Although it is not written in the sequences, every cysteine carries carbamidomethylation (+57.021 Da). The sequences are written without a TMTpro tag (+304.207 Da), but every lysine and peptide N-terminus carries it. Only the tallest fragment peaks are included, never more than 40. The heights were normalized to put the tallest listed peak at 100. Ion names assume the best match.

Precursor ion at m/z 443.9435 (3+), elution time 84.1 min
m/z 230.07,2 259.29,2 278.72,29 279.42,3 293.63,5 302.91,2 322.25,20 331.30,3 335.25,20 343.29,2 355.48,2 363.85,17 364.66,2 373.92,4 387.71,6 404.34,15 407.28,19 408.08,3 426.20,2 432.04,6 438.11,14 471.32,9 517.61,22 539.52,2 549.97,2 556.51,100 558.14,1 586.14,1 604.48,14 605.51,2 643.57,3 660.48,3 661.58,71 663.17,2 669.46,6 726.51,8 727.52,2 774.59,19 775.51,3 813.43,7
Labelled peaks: [(556.51, "y(5)"), (278.72, "y(5)++"), (669.46, "y(6)"), (335.25, "y(6)++"), (726.51, "y(7)"), (363.85, "y(7)++"), (813.43, "y(8)"), (407.28, "y(8)++"), (404.34, "b(1)"), (604.48, "b(3)"), (661.58, "b(4)"), (774.59, "b(5)"), (643.57, "b(4)-H2O"), (438.11, "prec-H2O+++"), (605.51, "b(3) isotope"), (727.52, "y(7) isotope"), (775.51, "b(5) isotope")]
Best match: VISGILT[-18.0106]QGR
Confidence in the match: probable
Modified residues: dehydration on T7 | Formula: C53[13C]7H105N15[15N]2O16 | Theoretical neutral mass: 1328.8101 Da | Error: -1.1 ppm | Matched intensity: 77% | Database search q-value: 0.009 | Organism: Mus musculus | Residues whose order the peaks leave open: L6-R10

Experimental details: The sample material stems from Mus musculus. Recorded for this sample: material: retina; mixed conditions: nine mouse strains at 4, 12 and 18 months, both sexes, plus pooled carrier channel. Proteins were cut into peptides with trypsin. Fragmentation by CID; spectra measured on Orbitrap Eclipse. Fragment m/z values are accurate only to about 0.5.